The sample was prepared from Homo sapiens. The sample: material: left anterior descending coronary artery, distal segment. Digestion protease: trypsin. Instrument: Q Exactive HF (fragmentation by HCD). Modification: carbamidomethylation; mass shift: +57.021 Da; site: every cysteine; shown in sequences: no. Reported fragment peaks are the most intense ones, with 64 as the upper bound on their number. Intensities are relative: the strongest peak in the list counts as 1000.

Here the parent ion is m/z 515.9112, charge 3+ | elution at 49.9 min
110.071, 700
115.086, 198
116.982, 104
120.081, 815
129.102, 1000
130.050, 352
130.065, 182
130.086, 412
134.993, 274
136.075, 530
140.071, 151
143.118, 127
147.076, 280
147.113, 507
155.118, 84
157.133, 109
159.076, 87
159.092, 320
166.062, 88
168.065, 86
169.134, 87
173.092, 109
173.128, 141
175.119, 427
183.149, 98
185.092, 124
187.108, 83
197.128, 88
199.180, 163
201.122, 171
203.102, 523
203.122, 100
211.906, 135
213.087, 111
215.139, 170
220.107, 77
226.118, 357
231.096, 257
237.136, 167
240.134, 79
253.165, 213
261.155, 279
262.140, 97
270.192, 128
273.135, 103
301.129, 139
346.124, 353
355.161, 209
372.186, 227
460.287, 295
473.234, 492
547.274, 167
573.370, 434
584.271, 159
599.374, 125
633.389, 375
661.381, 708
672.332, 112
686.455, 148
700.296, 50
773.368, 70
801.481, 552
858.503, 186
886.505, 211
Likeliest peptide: NWETEITAQPDGGK [fairly confident, 90%]
Calculated monoisotopic mass: 1544.7107 Da
Measured neutral mass: 1544.712 Da
Ion assignments: y1-H2O at 129.10 | y1 at 147.11 | y5 at 473.23 | y1-NH3 at 130.09 | immonium W at 159.09 | y3 at 261.16 | y6-NH3 at 584.27 | b2 at 301.13 | y7 at 672.33 | a2 at 273.14 | y2-NH3 at 187.11